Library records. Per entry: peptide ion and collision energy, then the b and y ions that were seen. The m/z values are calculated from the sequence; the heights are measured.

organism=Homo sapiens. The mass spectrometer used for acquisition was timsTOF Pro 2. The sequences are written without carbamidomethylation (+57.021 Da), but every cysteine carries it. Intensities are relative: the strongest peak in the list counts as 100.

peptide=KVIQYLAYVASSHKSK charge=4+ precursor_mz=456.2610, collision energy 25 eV
(337.185,74) y6++
(408.753,89) b7++
(469.313,59) b4
(539.288,75) y10++
(586.331,100) y5
(632.377,65) b5
(673.363,52) y6
(677.362,70) y12++
(744.400,97) y7
(745.461,53) b6
(843.468,48) y8
(1077.569,56) y10

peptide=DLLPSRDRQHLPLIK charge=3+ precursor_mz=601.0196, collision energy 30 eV
(399.211,36) b7++
(470.334,46) y4
(477.262,85) b8++
(541.291,46) b9++
(583.418,41) y5
(609.821,71) b10++
(666.363,35) b11++
(714.889,44) b12++
(730.428,17) y12++
(771.431,100) b13++
(797.415,41) b7
(827.973,38) b14++
(848.535,19) y7

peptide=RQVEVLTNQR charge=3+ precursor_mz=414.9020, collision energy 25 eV
(285.167,20) b2
(303.178,12) y2
(384.235,26) b3
(417.220,31) y3
(513.278,29) b4
(518.268,62) y4
(612.346,63) b5
(631.352,100) y5
(725.430,14) b6
(730.421,26) y6
(859.463,13) y7

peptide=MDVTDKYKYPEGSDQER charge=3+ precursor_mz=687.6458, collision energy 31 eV
(247.075,29) b2
(304.162,54) y2
(459.202,83) y8++
(540.733,100) y9++
(562.218,41) b5
(572.771,40) b9++
(604.781,68) y10++
(621.297,41) b10++
(634.279,44) y5
(685.818,22) b11++
(686.312,29) y11++
(690.313,43) b6
(691.301,31) y6
(750.360,58) y12++
(807.873,39) y13++
(820.343,29) y7
(853.376,37) b7
(858.397,42) y14++
(907.931,24) y15++
(917.396,49) y8
(965.445,44) y16++
(981.471,33) b8
(1080.459,12) y9
(1144.534,13) b9
(1371.618,25) y11

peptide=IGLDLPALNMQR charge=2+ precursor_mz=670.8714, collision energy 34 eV
(284.197,20) b3
(399.224,25) b4
(512.308,29) b5
(548.261,43) y4
(661.345,12) y5
(680.398,25) b7
(732.382,16) y6
(793.482,10) b8
(829.435,100) y7
(942.519,19) y8
(1057.546,4) y9
(1170.630,20) y10
(1227.651,22) y11

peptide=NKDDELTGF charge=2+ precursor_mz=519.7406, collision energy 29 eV
(324.155,99) y3
(473.199,100) b4
(602.242,76) b5
(715.326,73) b6
(816.373,58) b7
(873.395,57) b8

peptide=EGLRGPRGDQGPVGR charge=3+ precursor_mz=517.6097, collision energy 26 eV
(331.209,31) y3
(428.262,51) y4
(469.744,100) b9++
(485.283,49) y5
(513.278,72) b5
(519.776,22) y10++
(548.286,97) y11++
(562.284,44) b11++
(613.342,22) y6
(660.344,48) b13++
(688.855,7) b14++
(728.369,19) y7
(785.390,33) y8

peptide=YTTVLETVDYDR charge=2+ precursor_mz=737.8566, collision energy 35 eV
(366.166,37) b3
(453.209,36) y3
(465.234,44) b4
(568.236,45) y4
(578.318,100) b5
(667.305,32) y5
(707.361,11) b6
(768.352,83) y6
(897.395,65) y7
(1010.479,41) y8
(1022.504,28) b9
(1109.547,42) y9
(1210.595,30) y10
(1311.643,13) y11

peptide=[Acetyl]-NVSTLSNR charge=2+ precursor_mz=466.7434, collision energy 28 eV
(256.129,3) b2
(343.161,1) b3
(376.194,13) y3
(444.209,1) b4
(489.278,29) y4
(557.293,2) b5
(590.326,100) y5
(644.325,2) b6
(758.368,1) b7

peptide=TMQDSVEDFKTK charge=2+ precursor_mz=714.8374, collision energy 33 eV
(376.255,100) y3
(476.181,51) b4
(523.324,92) y4
(563.213,42) b5
(638.351,40) y5
(662.281,68) b6
(767.393,25) y6
(866.462,62) y7
(906.351,76) b8
(953.494,42) y8
(1068.521,38) y9
(1196.579,37) y10